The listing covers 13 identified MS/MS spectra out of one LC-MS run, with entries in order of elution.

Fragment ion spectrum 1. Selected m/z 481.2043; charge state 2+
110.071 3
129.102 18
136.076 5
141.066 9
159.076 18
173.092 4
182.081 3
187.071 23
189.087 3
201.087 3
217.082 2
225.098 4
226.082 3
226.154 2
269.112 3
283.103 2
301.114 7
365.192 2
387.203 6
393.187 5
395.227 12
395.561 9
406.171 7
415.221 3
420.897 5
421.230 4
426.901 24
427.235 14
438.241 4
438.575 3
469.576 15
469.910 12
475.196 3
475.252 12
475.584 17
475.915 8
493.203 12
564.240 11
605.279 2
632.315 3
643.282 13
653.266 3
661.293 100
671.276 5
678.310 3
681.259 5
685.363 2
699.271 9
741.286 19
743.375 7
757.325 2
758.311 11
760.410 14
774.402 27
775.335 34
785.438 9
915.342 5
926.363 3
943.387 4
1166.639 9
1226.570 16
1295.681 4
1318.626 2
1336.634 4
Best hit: GENPASHSY, 99%
Theoretical neutral mass: 960.3937 Da; Matched intensity: 43%; Species: Homo sapiens; Residues whose order the peaks leave open: G1-E2
Matched peaks: 182.081 (y1), 269.112 (y2), 406.171 (y3), 493.203 (y4), 564.240 (y5), 661.293 (y6), 775.335 (y7), 187.071 (b2), 301.114 (b3), 475.196 (y4-H2O), 643.282 (y6-H2O), 757.325 (y7-H2O), 758.311 (y7-NH3), 283.103 (b3-H2O), 159.076 (a2), 225.098 (int SH), 393.187 (int PASH), 110.071 (Imm-H), 136.076 (Imm-Y)

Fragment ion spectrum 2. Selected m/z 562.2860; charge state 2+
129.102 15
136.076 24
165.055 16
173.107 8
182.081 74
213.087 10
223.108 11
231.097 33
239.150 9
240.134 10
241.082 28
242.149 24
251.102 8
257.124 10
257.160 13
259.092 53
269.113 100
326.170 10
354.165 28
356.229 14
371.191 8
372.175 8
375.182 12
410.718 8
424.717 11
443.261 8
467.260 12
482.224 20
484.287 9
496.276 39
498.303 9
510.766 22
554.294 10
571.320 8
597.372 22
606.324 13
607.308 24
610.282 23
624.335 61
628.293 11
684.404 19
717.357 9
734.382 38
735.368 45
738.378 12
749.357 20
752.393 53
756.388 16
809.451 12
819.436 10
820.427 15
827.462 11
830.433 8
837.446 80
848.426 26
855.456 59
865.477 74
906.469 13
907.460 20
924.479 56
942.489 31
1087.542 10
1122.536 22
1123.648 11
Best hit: EELQQKVSY, 99%
Theoretical neutral mass: 1122.5557 Da; Matched intensity: 74%; Species: Homo sapiens; Residues whose order the peaks leave open: none
Matched peaks: 182.081 (y1), 269.113 (y2), 496.276 (y4), 624.335 (y5), 752.393 (y6), 865.477 (y7), 259.092 (b2), 372.175 (b3), 628.293 (b5), 756.388 (b6), 855.456 (b7), 942.489 (b8), 251.102 (y2-H2O), 606.324 (y5-H2O), 607.308 (y5-NH3), 734.382 (y6-H2O), 735.368 (y6-NH3), 241.082 (b2-H2O), 354.165 (b3-H2O), 482.224 (b4-H2O), 610.282 (b5-H2O), 738.378 (b6-H2O), 837.446 (b7-H2O), 924.479 (b8-H2O), 231.097 (a2), 827.462 (a7), 242.149 (int LQ), 257.124 (int QQ), 257.160 (int QK), 356.229 (int QKV), 371.191 (int ELQ), 443.261 (int QKVS), 484.287 (int QQKV), 498.303 (int LQQK), 136.076 (Imm-Y)

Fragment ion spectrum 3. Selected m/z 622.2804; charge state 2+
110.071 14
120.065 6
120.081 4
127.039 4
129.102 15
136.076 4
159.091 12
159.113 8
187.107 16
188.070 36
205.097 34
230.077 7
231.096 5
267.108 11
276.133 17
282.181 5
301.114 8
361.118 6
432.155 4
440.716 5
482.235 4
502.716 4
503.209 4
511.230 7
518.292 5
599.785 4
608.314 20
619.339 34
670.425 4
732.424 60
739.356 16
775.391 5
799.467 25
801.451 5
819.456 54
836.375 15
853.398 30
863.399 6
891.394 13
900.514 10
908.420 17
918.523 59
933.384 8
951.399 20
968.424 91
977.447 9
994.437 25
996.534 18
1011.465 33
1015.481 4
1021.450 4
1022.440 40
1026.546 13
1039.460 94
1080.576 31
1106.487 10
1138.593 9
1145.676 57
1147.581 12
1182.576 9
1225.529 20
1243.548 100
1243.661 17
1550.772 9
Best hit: HEKNVMNDAW, 99%
Theoretical neutral mass: 1242.5452 Da; Matched intensity: 47%; Species: Homo sapiens; Residues whose order the peaks leave open: K3-V5
Matched peaks: 205.097 (y1), 276.133 (y2), 977.447 (y8), 1106.487 (y9), 267.108 (b2), 608.314 (b5), 739.356 (b6), 853.398 (b7), 968.424 (b8), 1039.460 (b9), 836.375 (b7-NH3), 951.399 (b8-NH3), 1021.450 (b9-H2O), 1022.440 (b9-NH3), 511.230 (b9-H2O^2), 1011.465 (a9), 1243.548 (prec), 301.114 (int NDA), 361.118 (int MND), 432.155 (int MNDA), 110.071 (Imm-H), 159.091 (Imm-W)

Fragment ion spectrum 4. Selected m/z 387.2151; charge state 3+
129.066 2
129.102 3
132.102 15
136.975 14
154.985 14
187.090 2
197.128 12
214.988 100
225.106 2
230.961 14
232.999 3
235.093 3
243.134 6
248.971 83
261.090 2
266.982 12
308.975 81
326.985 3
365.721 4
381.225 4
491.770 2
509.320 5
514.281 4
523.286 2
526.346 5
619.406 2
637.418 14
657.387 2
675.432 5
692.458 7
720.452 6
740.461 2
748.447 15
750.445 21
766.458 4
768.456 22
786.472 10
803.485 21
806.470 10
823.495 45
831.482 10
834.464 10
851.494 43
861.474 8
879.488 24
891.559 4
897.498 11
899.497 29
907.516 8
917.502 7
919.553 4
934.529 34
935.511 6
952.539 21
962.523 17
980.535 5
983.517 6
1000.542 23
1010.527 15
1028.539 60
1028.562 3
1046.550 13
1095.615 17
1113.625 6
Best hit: (pyro)-QIRKKMMEI, 99%
Theoretical neutral mass: 1158.6253 Da; Matched intensity: 25%; Species: Homo sapiens; Residues whose order the peaks leave open: Q1-I2
Matched peaks: 132.102 (y1), 935.511 (y7), 381.225 (b3), 509.320 (b4), 637.418 (b5), 768.456 (b6), 899.497 (b7), 1028.539 (b8), 243.134 (y2-H2O), 917.502 (y7-H2O), 619.406 (b5-H2O), 750.445 (b6-H2O), 1010.527 (b8-H2O), 197.128 (a2), 740.461 (a6), 1000.542 (a8)

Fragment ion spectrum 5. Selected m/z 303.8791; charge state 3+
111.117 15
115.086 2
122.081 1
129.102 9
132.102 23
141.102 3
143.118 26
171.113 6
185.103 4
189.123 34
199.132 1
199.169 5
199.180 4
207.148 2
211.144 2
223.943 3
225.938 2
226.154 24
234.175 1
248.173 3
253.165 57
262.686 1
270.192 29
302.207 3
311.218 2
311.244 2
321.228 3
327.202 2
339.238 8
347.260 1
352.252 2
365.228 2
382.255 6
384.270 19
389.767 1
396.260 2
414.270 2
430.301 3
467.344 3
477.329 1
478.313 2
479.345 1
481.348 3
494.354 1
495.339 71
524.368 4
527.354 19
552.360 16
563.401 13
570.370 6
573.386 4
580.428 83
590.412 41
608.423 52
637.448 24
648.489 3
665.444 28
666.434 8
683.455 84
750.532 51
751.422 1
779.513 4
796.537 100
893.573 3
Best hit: ILRPKIGL, 95%
Theoretical neutral mass: 908.6171 Da; Matched intensity: 64%; Species: Homo sapiens; Residues whose order the peaks leave open: none
Matched peaks: 132.102 (y1), 189.123 (y2), 302.207 (y3), 430.301 (y4), 527.354 (y5), 683.455 (y6), 796.537 (y7), 608.423 (b5), 389.767 (b7^2), 171.113 (y2-H2O), 666.434 (y6-NH3), 779.513 (y7-NH3), 590.412 (b5-H2O), 352.252 (b6-H2O^2), 199.180 (a2), 580.428 (a5), 226.154 (int PK), 270.192 (int LR), 339.238 (int PKI), 382.255 (int RPK), 396.260 (int PKIG), 495.339 (int LRPK)

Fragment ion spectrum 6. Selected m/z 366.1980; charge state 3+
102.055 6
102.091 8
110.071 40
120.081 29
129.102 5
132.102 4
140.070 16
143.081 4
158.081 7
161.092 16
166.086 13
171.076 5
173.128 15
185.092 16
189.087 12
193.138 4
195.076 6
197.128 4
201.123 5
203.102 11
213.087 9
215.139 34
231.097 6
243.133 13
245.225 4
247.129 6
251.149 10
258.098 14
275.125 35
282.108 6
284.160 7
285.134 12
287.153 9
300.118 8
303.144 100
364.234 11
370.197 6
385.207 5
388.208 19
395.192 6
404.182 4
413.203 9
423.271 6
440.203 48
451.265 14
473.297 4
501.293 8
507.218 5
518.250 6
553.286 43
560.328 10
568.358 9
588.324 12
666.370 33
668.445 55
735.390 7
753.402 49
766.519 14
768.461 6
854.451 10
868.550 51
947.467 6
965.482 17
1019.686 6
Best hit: LETSLLHHF, 99%
Theoretical neutral mass: 1095.5713 Da; Matched intensity: 66%; Species: Homo sapiens; Residues whose order the peaks leave open: L1-E2
Matched peaks: 166.086 (y1), 303.144 (y2), 440.203 (y3), 553.286 (y4), 666.370 (y5), 753.402 (y6), 854.451 (y7), 243.133 (b2), 285.134 (y2-H2O), 735.390 (y6-H2O), 965.482 (y8-H2O), 413.203 (b4-H2O), 215.139 (a2), 161.092 (int TS-CO), 171.076 (int TS-H2O), 173.128 (int SL-CO), 189.087 (int TS), 201.123 (int SL), 203.102 (int ET-CO), 213.087 (int ET-H2O), 231.097 (int ET), 247.129 (int HH-CO), 251.149 (int LH), 275.125 (int HH), 364.234 (int LLH), 388.208 (int LHH), 451.265 (int SLLH), 501.293 (int LLHH), 102.055 (Imm-E), 110.071 (Imm-H), 120.081 (Imm-F)

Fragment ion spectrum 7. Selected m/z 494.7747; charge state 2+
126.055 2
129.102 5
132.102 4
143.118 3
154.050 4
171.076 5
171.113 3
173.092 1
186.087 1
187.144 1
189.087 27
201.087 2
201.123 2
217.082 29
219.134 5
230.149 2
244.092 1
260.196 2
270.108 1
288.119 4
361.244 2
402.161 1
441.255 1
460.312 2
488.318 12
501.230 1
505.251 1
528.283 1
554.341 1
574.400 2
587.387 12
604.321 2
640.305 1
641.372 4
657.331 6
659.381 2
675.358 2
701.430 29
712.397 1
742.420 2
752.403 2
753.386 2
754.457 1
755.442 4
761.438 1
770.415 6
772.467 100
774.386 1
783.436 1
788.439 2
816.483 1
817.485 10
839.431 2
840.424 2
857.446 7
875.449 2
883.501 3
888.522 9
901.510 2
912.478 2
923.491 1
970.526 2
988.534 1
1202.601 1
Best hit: SEANVRLSL, 99%
Theoretical neutral mass: 987.5349 Da; Matched intensity: 76%; Species: Homo sapiens; Residues whose order the peaks leave open: none
Matched peaks: 132.102 (y1), 219.134 (y2), 488.318 (y4), 587.387 (y5), 701.430 (y6), 772.467 (y7), 901.510 (y8), 217.082 (b2), 288.119 (b3), 402.161 (b4), 501.230 (b5), 657.331 (b6), 770.415 (b7), 857.446 (b8), 201.123 (y2-H2O), 754.457 (y7-H2O), 755.442 (y7-NH3), 883.501 (y8-H2O), 270.108 (b3-H2O), 640.305 (b6-NH3), 752.403 (b7-H2O), 753.386 (b7-NH3), 839.431 (b8-H2O), 840.424 (b8-NH3), 189.087 (a2), 742.420 (a7), 173.092 (int EA-CO), 186.087 (int AN), 201.087 (int EA), 441.255 (int ANVR)

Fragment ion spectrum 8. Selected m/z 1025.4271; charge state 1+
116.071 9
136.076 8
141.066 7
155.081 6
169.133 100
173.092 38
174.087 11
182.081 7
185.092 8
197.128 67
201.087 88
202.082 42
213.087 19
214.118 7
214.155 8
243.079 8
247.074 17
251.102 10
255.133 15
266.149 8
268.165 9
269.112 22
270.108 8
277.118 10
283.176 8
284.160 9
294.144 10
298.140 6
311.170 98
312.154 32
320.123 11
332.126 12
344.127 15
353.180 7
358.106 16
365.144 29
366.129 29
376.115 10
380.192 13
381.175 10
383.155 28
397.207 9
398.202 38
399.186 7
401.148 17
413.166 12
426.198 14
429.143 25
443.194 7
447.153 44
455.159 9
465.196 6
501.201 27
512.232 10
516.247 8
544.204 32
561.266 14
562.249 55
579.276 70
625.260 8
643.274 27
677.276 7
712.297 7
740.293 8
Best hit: AEMDPVNSY, 99%
Theoretical neutral mass: 1024.4172 Da; Matched intensity: 57%; Species: Homo sapiens; Residues whose order the peaks leave open: A1-E2
Matched peaks: 182.081 (y1), 269.112 (y2), 383.155 (y3), 579.276 (y5), 201.087 (b2), 332.126 (b3), 447.153 (b4), 544.204 (b5), 643.274 (b6), 251.102 (y2-H2O), 365.144 (y3-H2O), 465.196 (y4-NH3), 561.266 (y5-H2O), 562.249 (y5-NH3), 677.276 (y6-NH3), 429.143 (b4-H2O), 625.260 (b6-H2O), 740.293 (b7-NH3), 173.092 (a2), 311.170 (int PVN), 312.154 (int DPV), 344.127 (int MDP), 358.106 (int EMD-H2O), 376.115 (int EMD), 398.202 (int PVNS), 426.198 (int DPVN), 443.194 (int MDPV), 136.076 (Imm-Y)

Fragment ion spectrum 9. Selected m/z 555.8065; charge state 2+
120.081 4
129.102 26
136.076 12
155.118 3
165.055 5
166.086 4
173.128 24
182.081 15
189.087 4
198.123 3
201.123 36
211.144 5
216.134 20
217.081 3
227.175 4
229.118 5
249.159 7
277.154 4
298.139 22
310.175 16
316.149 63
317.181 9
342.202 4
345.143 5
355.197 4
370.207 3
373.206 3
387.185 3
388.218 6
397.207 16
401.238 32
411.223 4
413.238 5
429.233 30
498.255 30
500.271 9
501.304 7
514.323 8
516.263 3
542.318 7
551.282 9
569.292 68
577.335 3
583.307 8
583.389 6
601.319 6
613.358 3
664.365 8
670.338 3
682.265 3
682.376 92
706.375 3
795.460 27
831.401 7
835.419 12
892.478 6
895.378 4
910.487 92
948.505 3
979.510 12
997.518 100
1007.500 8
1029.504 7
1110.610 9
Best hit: LSDILATSKY, 99%
Theoretical neutral mass: 1109.5968 Da; Matched intensity: 82%; Species: Homo sapiens; Residues whose order the peaks leave open: none
Matched peaks: 182.081 (y1), 310.175 (y2), 397.207 (y3), 498.255 (y4), 569.292 (y5), 682.376 (y6), 795.460 (y7), 910.487 (y8), 997.518 (y9), 201.123 (b2), 316.149 (b3), 429.233 (b4), 542.318 (b5), 613.358 (b6), 551.282 (y5-H2O), 664.365 (y6-H2O), 892.478 (y8-H2O), 979.510 (y9-H2O), 298.139 (b3-H2O), 411.223 (b4-H2O), 173.128 (a2), 401.238 (a4), 514.323 (a5), 189.087 (int TS), 198.123 (int SK-H2O), 216.134 (int SK), 227.175 (int IL), 229.118 (int DI), 317.181 (int TSK), 342.202 (int DIL), 373.206 (int LATS), 388.218 (int ATSK), 413.238 (int DILA), 136.076 (Imm-Y)

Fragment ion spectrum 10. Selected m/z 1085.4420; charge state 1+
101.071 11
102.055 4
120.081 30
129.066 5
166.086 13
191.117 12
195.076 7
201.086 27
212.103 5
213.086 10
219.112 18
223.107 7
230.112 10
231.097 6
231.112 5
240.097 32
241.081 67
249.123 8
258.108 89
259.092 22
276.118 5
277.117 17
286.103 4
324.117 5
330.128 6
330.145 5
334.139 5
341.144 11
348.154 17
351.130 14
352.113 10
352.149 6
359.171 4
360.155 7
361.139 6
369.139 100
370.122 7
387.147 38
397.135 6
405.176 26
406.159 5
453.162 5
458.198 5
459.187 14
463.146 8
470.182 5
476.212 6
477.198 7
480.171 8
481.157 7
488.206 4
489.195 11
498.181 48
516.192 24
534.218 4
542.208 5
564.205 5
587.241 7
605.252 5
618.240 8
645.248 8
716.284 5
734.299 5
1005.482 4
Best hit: EEQEFAEGF, 99%
Theoretical neutral mass: 1084.4349 Da; Matched intensity: 46%; Species: Homo sapiens; Residues whose order the peaks leave open: F5-A6
Matched peaks: 166.086 (y1), 223.107 (y2), 352.149 (y3), 259.092 (b2), 387.147 (b3), 516.192 (b4), 734.299 (b6), 334.139 (y3-H2O), 405.176 (y4-H2O), 498.181 (b4-H2O), 645.248 (b5-H2O), 716.284 (b6-H2O), 102.055 (a1), 231.097 (a2), 240.097 (int AEG-H2O), 258.108 (int AEG), 330.145 (int EFA-H2O), 348.154 (int EFA), 476.212 (int QEFA), 477.198 (int EFAE), 534.218 (int EQEF), 101.071 (Imm-Q), 120.081 (Imm-F)

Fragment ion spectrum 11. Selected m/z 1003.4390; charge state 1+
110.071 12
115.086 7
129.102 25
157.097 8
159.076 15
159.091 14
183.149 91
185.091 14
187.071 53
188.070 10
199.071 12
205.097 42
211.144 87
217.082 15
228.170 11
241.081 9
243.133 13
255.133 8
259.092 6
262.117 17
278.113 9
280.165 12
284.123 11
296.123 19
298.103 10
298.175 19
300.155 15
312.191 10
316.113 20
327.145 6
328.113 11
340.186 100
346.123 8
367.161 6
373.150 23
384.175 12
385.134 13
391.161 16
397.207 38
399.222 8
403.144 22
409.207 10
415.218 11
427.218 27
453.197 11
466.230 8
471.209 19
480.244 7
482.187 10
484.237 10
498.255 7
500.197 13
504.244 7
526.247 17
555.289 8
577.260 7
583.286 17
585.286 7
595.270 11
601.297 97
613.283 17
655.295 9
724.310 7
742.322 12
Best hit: GEESPLEGW, 99%
Theoretical neutral mass: 1002.4294 Da; Matched intensity: 55%; Species: Homo sapiens; Residues whose order the peaks leave open: G1-E2
Matched peaks: 205.097 (y1), 262.117 (y2), 391.161 (y3), 504.244 (y4), 601.297 (y5), 187.071 (b2), 316.113 (b3), 403.144 (b4), 500.197 (b5), 613.283 (b6), 742.322 (b7), 373.150 (y3-H2O), 583.286 (y5-H2O), 385.134 (b4-H2O), 482.187 (b5-H2O), 595.270 (b6-H2O), 724.310 (b7-H2O), 159.076 (a2), 585.286 (a6), 280.165 (int SPL-H2O), 298.175 (int SPL), 300.155 (int LEG), 328.113 (int EES-H2O), 340.186 (int PLE), 346.123 (int EES), 397.207 (int PLEG), 427.218 (int ESPL), 159.091 (Imm-W)

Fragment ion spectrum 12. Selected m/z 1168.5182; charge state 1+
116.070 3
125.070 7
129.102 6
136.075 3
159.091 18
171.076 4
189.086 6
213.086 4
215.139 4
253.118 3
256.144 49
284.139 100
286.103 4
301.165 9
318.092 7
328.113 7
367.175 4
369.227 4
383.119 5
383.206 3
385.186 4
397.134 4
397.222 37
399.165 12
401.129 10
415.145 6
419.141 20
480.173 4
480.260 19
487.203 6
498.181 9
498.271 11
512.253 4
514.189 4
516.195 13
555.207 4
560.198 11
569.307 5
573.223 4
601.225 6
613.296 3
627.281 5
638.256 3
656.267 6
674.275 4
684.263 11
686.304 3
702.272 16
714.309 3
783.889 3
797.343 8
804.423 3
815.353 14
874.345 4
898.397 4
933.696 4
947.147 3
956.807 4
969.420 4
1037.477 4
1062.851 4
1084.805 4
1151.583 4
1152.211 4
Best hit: TSDDPWLTAY, 99%
Theoretical neutral mass: 1167.5084 Da; Matched intensity: 40%; Species: Homo sapiens; Residues whose order the peaks leave open: T1-S2, A9-Y10
Matched peaks: 253.118 (y2), 189.086 (b2), 419.141 (b4), 516.195 (b5), 702.272 (b6), 815.353 (b7), 498.181 (b5-H2O), 684.263 (b6-H2O), 797.343 (b7-H2O), 898.397 (b8-H2O), 969.420 (b9-H2O), 674.275 (a6), 318.092 (int SDD), 328.113 (int DDP), 397.222 (int PWL), 399.165 (int DPW), 415.145 (int SDDP), 498.271 (int PWLT), 512.253 (int DPWL), 514.189 (int DDPW), 569.307 (int PWLTA), 136.075 (Imm-Y), 159.091 (Imm-W)

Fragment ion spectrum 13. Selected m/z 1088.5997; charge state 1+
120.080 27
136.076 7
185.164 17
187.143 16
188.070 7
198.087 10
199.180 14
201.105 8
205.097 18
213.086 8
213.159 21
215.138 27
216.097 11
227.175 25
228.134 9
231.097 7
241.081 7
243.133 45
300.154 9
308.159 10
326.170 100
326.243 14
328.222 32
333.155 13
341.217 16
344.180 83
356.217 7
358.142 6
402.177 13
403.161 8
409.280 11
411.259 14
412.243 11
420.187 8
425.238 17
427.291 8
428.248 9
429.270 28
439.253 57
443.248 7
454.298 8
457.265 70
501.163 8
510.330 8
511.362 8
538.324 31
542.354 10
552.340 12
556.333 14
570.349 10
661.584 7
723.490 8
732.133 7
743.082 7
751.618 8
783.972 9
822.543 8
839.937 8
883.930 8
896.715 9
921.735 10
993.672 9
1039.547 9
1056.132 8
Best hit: IETILVQSW, 99%
Theoretical neutral mass: 1087.5914 Da; Matched intensity: 44%; Species: Homo sapiens; Residues whose order the peaks leave open: I1-E2, Q7-S8
Matched peaks: 205.097 (y1), 420.187 (y3), 243.133 (b2), 344.180 (b3), 457.265 (b4), 570.349 (b5), 402.177 (y3-H2O), 439.253 (b4-H2O), 552.340 (b5-H2O), 215.138 (a2), 429.270 (a4), 542.354 (a5), 326.243 (int ILV), 328.222 (int TIL), 341.217 (int LVQ), 427.291 (int TILV), 428.248 (int LVQS)

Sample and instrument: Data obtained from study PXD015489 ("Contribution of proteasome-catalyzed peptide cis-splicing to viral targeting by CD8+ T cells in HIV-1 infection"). Taxon: Homo sapiens. Recorded for this sample: strain: C8166; material: T cell line cells; treatment: uninfected; extract: HLA class I-bound peptides (W6/32 immunoprecipitation). Take into account that no protease digestion was applied to these peptides. The experiment used Orbitrap Fusion Lumos as its mass spectrometer.